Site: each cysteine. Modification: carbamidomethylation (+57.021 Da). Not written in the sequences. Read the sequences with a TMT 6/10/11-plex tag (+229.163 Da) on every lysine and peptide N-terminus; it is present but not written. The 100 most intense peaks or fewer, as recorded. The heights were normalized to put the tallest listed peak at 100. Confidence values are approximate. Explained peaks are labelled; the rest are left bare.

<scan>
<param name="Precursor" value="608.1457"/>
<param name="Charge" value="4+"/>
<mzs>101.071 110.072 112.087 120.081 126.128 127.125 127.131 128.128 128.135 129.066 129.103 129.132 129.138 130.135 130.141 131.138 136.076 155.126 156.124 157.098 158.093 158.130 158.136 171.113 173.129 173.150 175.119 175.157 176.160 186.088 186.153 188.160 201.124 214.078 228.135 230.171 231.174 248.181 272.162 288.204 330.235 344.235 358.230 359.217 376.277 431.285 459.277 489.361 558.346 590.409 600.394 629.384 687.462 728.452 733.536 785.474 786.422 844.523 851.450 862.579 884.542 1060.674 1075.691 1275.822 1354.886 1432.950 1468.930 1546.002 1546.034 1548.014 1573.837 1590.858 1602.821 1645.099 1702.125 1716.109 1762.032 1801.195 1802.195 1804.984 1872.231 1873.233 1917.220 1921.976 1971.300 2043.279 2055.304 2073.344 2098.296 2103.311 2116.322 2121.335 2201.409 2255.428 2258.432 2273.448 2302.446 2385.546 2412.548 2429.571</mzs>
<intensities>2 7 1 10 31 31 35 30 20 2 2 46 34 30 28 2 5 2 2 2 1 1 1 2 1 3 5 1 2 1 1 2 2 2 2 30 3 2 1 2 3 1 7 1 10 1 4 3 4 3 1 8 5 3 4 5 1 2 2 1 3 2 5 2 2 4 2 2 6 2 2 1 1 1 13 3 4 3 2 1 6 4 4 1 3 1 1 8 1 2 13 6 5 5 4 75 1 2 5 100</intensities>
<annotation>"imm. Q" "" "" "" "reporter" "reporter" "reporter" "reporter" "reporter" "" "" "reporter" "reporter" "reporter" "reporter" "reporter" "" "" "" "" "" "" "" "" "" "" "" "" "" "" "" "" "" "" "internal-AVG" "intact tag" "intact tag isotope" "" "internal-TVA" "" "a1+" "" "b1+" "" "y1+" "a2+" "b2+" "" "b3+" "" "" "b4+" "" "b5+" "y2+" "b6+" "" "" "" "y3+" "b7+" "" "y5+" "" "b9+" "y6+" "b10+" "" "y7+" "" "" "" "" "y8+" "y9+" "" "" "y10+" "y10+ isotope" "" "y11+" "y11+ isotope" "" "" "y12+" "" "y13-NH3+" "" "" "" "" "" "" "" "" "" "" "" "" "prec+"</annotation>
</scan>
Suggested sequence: QTVAVGVIKNVEKK (confidence 99%)
Mods: only the fixed ones | Chemical formula: C99[13C]16H201N23[15N]4O28 | Intensity explained: 69% | Bond coverage: 13 of 13 | Protein: Elongation factor 1-alpha 2 (EEF1A2, Q05639) | Protein positions: 431-444 | Organism: Homo sapiens | Observed mass: 2428.554 Da | Residues the ladder does not order: none

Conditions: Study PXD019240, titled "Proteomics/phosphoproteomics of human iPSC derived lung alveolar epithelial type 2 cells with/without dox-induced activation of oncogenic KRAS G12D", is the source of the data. The analysed material came from Homo sapiens. The protein sample was treated with trypsin for digestion. The mass spectrometer used for acquisition was Q Exactive HF-X. Fragment m/z values are singly charged equivalents where a charge could be assigned, and as recorded otherwise.